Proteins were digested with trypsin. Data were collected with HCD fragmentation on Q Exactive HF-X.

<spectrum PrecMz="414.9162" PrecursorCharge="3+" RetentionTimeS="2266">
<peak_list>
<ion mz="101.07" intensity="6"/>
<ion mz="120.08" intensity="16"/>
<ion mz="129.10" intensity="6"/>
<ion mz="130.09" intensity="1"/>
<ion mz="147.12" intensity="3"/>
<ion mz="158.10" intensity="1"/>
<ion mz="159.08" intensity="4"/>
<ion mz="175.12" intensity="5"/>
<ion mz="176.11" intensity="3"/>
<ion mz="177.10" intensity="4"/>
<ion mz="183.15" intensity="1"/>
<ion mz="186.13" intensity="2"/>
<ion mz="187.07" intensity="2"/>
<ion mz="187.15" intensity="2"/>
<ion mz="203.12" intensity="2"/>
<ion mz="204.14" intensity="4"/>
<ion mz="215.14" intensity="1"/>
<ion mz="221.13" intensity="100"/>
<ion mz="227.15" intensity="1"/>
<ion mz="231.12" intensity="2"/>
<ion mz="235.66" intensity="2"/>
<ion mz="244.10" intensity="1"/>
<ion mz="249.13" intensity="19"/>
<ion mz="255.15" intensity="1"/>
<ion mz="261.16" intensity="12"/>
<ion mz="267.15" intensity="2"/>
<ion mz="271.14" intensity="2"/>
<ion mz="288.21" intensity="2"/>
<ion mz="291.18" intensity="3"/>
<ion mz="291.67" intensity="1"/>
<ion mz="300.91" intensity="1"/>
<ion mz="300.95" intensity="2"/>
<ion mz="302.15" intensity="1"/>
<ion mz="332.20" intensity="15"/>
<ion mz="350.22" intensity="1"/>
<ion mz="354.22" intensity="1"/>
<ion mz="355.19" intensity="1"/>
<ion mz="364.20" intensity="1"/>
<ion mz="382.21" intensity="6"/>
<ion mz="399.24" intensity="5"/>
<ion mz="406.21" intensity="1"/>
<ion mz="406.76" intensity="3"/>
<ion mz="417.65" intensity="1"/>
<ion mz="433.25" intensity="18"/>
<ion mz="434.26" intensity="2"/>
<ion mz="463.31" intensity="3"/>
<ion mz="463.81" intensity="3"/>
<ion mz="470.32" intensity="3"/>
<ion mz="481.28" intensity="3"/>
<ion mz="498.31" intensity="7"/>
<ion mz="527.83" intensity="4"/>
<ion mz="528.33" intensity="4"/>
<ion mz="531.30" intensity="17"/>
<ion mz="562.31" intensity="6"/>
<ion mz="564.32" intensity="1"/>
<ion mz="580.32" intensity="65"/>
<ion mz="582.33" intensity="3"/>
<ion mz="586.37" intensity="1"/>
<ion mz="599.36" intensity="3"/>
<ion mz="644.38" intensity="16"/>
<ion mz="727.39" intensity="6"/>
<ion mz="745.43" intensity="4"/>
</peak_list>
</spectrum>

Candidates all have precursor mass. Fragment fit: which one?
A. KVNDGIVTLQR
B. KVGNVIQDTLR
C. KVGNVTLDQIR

KVGNVTLDQIR, option C.

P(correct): 99%
Interpreted peaks: immonium Q (101.07); y1 (175.12); y2 (288.21); b6-H2O^2 (291.18); b6-NH3^2 (291.67); b4-NH3 (382.21); b4 (399.24); a5 (470.32); b5-NH3 (481.28); b5 (498.31); y4 (531.30); b6-NH3 (582.33); b6 (599.36); y5 (644.38); y6 (745.43)
Probably mixed in: TFFTAGGK [z=2] - y1 (147.12); y2 (204.14); b2 (249.13); y3 (261.16); y4 (332.20); y5 (433.25); y6 (580.32); y7 (727.39)